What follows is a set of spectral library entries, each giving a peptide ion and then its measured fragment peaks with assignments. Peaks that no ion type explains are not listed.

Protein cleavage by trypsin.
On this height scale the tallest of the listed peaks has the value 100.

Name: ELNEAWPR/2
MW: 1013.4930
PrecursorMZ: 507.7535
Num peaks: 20
158.09 6 y1-NH3
159.09 13 imm(W)
175.12 44 y1
215.14 94 a2
216.10 8 int NE-CO
225.12 24 b2-H2O
226.08 15 int NE-H2O
243.13 8 b2
244.09 30 int NE
255.14 34 y2-NH3
272.17 100 y2
315.13 15 int NEA
339.17 28 b3-H2O
458.25 46 y3
468.21 9 b4-H2O
529.29 68 y4
640.32 11 y5-H2O
658.33 32 y5
755.35 12 y6-NH3
772.37 70 y6
Reliability: 99%

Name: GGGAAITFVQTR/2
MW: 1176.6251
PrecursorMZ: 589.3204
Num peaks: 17
120.08 20 imm(F)
158.09 11 y1-NH3
172.07 37 b3
175.12 54 y1
215.11 25 a4
228.13 10 int VQ
243.11 31 b4
259.14 8 y2-NH3
286.15 37 a5
314.15 40 b5
387.20 9 y3-NH3
404.23 9 y3
503.30 14 y4
650.36 33 y5
751.41 100 y6
864.49 40 y7
935.53 26 y8
Reliability: 99%

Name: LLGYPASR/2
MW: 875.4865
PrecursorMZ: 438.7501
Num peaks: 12
136.08 39 imm(Y)
158.09 9 y1-NH3
175.12 40 y1
199.18 75 a2
227.18 22 b2
262.15 10 y2
284.20 13 b3
413.21 21 y4-NH3
430.24 56 y4
593.30 7 y5
650.33 100 y6
763.42 16 y7
Reliability: 99%

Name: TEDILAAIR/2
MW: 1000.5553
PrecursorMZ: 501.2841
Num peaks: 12
175.12 45 y1
203.10 97 a2
231.10 47 b2
288.20 17 y2
328.11 12 b3-H2O
342.21 9 y3-NH3
346.12 47 b3
359.24 15 y3
430.28 32 y4
543.36 73 y5
656.44 46 y6
771.47 100 y7
Reliability: 99%

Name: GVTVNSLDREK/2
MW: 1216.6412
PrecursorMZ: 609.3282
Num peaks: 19
129.10 78 a2
157.10 36 b2
173.13 55 int VT-CO
201.12 19 int VT
240.13 49 b3-H2O
258.14 53 b3
339.20 16 b4-H2O
431.22 13 y7++
432.26 23 y3
471.26 9 b5
531.28 17 y9++
547.28 14 y4
660.36 17 y5
747.40 34 y6
844.42 25 y7-NH3
861.44 100 y7
943.48 8 y8-NH3
960.51 27 y8
1061.56 28 y9
Reliability: 99%

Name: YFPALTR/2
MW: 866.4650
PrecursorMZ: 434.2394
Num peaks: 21
120.08 58 imm(F)
136.08 100 imm(Y)
141.10 14 int PA-CO
158.09 5 y1-NH3
169.10 20 int PA
175.12 24 y1
215.14 3 int LT
259.14 6 y2-NH3
276.17 5 y2
279.17 39 y5++
282.18 7 int PAL
283.14 52 a2
311.14 3 b2
372.22 3 y3-NH3
383.23 2 int PALT
389.25 22 y3
460.29 43 y4
539.33 3 y5-H2O
540.32 7 y5-NH3
557.34 99 y5
704.41 2 y6
Reliability: 99%